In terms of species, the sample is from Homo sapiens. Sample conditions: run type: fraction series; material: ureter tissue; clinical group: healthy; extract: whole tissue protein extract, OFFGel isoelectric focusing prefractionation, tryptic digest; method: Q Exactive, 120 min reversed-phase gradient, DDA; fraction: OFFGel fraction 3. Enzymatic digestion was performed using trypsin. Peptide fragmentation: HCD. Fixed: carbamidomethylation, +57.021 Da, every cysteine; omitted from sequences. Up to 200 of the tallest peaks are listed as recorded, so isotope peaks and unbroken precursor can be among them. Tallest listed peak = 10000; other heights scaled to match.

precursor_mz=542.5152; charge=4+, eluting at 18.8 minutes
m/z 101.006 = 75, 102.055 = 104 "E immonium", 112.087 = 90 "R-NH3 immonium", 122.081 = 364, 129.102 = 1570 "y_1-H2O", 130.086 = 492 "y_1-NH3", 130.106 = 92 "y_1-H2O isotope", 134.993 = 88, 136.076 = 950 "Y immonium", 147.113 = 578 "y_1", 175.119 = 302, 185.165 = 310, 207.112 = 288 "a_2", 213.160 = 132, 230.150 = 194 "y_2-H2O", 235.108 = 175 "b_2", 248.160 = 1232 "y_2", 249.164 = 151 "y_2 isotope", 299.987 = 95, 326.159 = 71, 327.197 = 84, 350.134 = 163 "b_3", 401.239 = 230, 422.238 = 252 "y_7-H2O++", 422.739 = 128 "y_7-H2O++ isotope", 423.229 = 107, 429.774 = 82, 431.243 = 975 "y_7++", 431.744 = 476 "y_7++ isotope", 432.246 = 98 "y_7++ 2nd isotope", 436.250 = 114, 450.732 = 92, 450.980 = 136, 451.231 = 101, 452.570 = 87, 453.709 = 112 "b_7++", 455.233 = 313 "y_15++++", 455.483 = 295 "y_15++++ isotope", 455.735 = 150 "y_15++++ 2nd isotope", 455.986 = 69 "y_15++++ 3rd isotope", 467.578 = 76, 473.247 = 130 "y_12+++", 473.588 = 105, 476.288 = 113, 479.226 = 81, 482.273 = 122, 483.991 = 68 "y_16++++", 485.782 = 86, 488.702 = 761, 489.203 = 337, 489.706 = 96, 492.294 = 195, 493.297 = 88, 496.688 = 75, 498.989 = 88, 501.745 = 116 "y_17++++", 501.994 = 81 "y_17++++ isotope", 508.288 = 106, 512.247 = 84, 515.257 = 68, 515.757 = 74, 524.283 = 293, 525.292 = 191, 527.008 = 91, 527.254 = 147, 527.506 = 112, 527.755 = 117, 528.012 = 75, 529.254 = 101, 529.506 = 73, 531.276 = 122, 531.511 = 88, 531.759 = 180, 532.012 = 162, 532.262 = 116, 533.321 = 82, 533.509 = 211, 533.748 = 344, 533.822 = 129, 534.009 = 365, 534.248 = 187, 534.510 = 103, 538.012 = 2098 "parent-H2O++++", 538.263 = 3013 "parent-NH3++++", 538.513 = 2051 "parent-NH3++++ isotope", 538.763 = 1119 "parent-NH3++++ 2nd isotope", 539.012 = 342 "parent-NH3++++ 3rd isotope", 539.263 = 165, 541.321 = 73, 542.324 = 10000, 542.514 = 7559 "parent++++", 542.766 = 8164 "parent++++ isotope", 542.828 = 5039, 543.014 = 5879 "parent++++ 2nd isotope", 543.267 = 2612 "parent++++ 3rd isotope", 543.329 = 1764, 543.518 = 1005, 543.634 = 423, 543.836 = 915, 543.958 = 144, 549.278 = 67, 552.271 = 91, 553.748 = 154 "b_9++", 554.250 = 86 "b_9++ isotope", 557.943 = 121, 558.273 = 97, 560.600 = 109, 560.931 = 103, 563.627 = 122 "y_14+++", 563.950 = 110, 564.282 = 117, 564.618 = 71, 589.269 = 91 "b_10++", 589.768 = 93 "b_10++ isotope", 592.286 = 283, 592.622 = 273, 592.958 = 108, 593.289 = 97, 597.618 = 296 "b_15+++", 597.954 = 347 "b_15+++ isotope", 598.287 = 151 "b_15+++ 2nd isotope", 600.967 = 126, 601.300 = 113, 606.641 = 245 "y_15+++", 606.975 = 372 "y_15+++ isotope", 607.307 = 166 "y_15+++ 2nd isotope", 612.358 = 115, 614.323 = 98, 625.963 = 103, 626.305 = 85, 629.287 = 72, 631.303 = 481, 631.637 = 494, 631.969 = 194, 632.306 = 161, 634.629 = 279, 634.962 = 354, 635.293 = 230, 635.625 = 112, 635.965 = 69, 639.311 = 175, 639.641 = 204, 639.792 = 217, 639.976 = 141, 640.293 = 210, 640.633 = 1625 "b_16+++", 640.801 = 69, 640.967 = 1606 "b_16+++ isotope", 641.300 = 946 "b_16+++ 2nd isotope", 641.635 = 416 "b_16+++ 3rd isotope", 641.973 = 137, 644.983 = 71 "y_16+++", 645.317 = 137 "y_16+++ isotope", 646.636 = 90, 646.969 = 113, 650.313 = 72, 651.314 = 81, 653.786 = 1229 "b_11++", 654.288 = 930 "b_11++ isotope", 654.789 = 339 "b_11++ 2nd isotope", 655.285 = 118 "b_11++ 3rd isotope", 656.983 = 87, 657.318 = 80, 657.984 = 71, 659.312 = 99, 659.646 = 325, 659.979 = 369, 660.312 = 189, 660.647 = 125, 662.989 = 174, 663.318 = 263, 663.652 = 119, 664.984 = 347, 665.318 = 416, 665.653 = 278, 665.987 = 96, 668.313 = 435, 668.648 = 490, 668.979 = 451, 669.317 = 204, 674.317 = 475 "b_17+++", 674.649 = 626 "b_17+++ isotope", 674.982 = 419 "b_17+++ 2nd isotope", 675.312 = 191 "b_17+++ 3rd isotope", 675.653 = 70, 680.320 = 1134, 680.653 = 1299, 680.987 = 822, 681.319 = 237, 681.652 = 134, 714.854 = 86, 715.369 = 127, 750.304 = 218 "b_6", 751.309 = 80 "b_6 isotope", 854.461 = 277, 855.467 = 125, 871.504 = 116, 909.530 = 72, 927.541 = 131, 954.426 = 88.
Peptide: YADERDRAEAEAREKETK
Assignment confidence: 99%
Chemical formula: C88H143N29O35; Theoretical neutral mass: 2166.0301 Da; Precursor mass error: +0.7 ppm; Explained intensity: 55%; Protein: Myosin-11 (MYH11, P35749); Residues: 1467-1484; Organism: Homo sapiens; Precursor neutral mass: 2166.032 Da; Stretches of unproven order: R5-D6, A8-E9, A12-K15